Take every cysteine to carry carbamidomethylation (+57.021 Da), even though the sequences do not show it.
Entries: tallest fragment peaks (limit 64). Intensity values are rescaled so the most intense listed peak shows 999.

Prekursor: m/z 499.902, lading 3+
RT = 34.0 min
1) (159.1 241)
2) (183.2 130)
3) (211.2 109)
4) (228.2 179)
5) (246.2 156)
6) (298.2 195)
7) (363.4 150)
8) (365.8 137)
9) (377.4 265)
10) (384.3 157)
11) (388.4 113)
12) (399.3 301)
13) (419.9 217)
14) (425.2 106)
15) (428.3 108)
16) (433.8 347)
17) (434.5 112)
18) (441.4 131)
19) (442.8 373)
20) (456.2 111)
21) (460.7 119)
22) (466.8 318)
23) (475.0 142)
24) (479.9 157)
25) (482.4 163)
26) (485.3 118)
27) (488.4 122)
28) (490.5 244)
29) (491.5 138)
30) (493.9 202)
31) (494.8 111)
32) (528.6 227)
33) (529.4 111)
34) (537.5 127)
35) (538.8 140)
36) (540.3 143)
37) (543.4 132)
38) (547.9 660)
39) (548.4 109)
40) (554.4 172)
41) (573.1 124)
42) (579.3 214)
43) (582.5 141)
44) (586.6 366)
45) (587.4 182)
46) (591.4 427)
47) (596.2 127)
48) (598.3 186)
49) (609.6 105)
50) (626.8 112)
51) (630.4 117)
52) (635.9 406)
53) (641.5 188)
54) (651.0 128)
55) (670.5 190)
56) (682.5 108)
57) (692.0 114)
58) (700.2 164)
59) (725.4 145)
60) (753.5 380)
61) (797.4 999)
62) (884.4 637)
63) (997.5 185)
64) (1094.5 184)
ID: SASASPLSPCNNHR (near certain, 99%)
Modifications: only the fixed ones; Elemental formula: C59H96N22O22S; Explained intensity: 41%; Protein match: MAP7 domain-containing protein 1 isoform X1 (MAP7D1, A0ABM5ET74); Protein positions: 385-398; Organism: Pogona vitticeps; Order not fixed by the main ion series: S1-A2, N11-R14
Assignments: 540.3: y4; 700.2: y5; 797.4: y6; 399.3: y6++; 884.4: y7; 442.8: y7++; 997.5: y8; 1094.5: y9; 547.9: y9++; 591.4: y10++; 626.8: y11++; 670.5: y12++; 159.1: b2; 246.2: b3; 479.9: b10++; 433.8: y7-H2O++; 493.9: prec-H2O+++

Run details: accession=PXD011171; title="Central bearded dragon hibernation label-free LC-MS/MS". The sample originates from Pogona vitticeps. Proteolysis: trypsin. Spectra were acquired on Orbitrap Fusion Lumos. Fragment m/z values are accurate only to about 0.5.